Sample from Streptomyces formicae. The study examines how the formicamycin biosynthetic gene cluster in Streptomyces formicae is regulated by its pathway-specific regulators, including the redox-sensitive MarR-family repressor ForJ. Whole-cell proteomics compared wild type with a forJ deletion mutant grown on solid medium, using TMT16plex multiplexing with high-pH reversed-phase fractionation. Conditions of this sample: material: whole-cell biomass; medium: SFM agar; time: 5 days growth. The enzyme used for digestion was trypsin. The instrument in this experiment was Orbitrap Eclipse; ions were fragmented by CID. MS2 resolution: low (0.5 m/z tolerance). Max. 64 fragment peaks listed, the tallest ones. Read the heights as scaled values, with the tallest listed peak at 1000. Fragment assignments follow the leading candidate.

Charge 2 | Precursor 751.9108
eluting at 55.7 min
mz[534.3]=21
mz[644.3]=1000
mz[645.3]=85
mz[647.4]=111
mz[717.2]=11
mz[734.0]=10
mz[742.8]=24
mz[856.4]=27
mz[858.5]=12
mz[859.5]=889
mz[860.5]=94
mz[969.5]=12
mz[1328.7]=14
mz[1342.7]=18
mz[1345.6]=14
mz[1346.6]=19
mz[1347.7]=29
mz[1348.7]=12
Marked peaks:
| m/z | ion |
|---|---|
| 644.3 | y6 |
| 856.4 | y8 |
| 534.3 | b3 |
| 647.4 | b4 |
| 859.5 | b6 |
| 1328.7 | b11 |
| 742.8 | prec-H2O 2+ |
| 645.3 | y6 isotope |
| 860.5 | b6 isotope |
Proposed sequence: (+304.21)-GTALPDPGSVER (90%)
PTMs: a TMTpro tag on the N-terminus; Precursor error: +0.6 ppm; Share of listed intensity explained: 94%; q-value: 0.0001; Protein match: Putative penicillin acylase (KY5_1558c, A0A291Q500); Position in protein: 350-361; Taxon: Streptomyces formicae; Precursor neutral mass: 1501.807 Da